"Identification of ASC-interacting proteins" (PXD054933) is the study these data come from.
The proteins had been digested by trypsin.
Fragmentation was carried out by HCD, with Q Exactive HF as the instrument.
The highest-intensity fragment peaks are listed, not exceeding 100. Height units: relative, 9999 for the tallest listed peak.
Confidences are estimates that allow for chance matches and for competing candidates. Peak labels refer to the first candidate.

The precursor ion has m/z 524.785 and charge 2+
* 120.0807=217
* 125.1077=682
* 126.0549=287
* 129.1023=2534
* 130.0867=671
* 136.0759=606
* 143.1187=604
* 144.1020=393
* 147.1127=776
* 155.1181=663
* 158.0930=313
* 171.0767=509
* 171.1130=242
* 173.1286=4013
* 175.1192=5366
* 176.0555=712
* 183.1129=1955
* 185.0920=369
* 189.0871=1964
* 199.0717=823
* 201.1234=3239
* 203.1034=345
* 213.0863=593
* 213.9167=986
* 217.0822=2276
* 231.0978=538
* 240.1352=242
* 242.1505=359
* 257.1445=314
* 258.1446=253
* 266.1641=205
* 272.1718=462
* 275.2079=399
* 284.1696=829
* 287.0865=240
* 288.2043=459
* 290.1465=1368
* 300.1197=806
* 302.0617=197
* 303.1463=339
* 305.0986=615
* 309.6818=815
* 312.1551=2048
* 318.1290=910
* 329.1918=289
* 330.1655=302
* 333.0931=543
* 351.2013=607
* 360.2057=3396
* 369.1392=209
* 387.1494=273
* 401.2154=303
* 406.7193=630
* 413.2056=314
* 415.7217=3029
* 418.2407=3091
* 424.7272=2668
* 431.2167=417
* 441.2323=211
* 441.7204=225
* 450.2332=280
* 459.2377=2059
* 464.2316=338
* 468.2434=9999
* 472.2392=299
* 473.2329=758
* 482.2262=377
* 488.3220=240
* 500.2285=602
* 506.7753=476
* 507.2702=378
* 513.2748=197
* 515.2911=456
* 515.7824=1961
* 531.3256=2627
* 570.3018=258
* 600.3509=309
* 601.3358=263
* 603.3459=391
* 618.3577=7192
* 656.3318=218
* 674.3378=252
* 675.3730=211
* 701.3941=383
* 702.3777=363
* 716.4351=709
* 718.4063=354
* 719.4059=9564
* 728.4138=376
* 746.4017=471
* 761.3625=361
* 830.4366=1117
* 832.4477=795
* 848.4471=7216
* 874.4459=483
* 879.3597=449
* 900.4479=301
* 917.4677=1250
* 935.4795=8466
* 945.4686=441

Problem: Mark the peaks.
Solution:
175.1192: y1 +R
290.1465: y2 +D
418.2407: y3 +K
531.3256: y4 +I
266.1641: y4^2
618.3577: y5 +S
309.6818: y5^2
719.4059: y6 +T
360.2057: y6^2
848.4471: y7 +E
424.7272: y7^2
935.4795: y8 +S
468.2434: y8^2
201.1234: b2 +LS
330.1655: b3 +E
431.2167: b4 +T
874.4459: b8
158.0930: y1-NH3
401.2154: y3-NH3
600.3509: y5-H2O
601.3358: y5-NH3
701.3941: y6-H2O
702.3777: y6-NH3
351.2013: y6-H2O^2
830.4366: y7-H2O
415.7217: y7-H2O^2
917.4677: y8-H2O
459.2377: y8-H2O^2
183.1129: b2-H2O
312.1551: b3-H2O
413.2056: b4-H2O
173.1286: a2
515.7824: precursor-H2O^2
171.0767: internal-TS-H2O
189.0871: internal-TS
199.0717: internal-SE-H2O
203.1034: internal-ET-CO
213.0863: internal-ET-H2O
217.0822: internal-SE
231.0978: internal-ET
300.1197: internal-SET-H2O
318.1290: internal-SET

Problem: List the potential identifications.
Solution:
1. LSETSIKDR	99%

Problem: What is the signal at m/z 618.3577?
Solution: You are looking at y5 at m/z 618.3577, which corresponds to the last 5 residues (SIKDR), charge 1+.

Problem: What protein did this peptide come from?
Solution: LIM domain and actin-binding protein 1 (Lima1, Q9ERG0), residues 262 to 270.

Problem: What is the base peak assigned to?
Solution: Ion: y8^2. m/z: 468.2434. Corresponds to the last 8 residues (SETSIKDR), charge 2+.

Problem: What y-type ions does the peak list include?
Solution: y1, y2, y3, y4, y5, y6, y7 and y8.